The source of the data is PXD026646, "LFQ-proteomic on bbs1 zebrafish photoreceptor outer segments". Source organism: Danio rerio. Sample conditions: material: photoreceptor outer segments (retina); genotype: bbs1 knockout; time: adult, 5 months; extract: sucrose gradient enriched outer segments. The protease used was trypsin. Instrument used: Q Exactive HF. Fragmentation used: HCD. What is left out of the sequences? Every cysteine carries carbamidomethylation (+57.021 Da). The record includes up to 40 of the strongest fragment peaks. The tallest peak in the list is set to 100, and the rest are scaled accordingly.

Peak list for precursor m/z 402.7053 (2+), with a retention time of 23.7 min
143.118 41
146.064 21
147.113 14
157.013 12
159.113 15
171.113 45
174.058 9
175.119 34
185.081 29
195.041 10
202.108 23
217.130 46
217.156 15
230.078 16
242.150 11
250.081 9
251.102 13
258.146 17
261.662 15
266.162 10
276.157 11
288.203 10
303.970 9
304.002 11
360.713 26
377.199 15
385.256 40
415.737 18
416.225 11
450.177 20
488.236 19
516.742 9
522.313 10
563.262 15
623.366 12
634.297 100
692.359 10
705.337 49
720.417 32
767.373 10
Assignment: GLADCLR
How sure: medium
Peak labels:
m/z 143.118: a_2
m/z 171.113: b_2
m/z 175.119: y_1
m/z 242.150: b_3
m/z 288.203: y_2
m/z 563.262: y_4
m/z 634.297: y_5